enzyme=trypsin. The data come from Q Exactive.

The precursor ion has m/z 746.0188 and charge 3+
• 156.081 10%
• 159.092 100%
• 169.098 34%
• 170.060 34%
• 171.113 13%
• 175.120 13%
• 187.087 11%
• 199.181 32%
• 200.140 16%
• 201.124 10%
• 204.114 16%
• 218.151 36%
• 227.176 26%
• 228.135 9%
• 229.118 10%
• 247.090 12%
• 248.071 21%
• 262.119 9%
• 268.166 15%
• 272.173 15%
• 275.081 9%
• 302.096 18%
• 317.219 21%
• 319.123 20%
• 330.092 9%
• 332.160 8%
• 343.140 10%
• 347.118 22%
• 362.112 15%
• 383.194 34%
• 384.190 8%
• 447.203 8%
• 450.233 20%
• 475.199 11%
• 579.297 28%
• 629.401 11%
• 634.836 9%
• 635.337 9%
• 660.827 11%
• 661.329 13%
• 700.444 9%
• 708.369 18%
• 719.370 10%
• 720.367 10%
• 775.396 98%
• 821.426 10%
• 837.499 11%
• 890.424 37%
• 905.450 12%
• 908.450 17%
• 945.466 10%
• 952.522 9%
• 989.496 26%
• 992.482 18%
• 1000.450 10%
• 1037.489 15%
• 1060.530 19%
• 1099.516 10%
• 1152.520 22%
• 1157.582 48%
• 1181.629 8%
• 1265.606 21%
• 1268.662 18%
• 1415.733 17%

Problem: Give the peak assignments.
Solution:
ion	m/z
y2 +AK	218.15
y3 +V	317.22
y7	629.40
y8 +A	700.44
y9 +H	837.50
y10 +D	952.52
y12 +TQ	1181.63
y13 +S	1268.66
y13²⁺	634.84
y14 +F	1415.73
y14²⁺	708.37
y18²⁺	945.47
b2 +WC(+57.02)	347.12
y2-H2O	200.14
y2-NH3	201.12
a2	319.12
internal-SC(+57.02)N	362.11
internal-SC(+57.02)NI	475.20
imm(W)	159.09
y13²⁺ isotope	635.34

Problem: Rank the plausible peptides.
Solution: WC(+57.02)SC(+57.02)NIFSTQDHAAAAVVAK, probability 0.99

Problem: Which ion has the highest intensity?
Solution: The peak at m/z 159.092 belongs to imm(W), i.e. the immonium ion of tryptophan.

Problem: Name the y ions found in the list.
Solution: y2, y3, y7, y8, y9, y10, y12, y13, y14 and y18.

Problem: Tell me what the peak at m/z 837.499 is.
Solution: Ion y9 is the peak at m/z 837.499: the last 9 residues (HAAAAVVAK), charge 1+.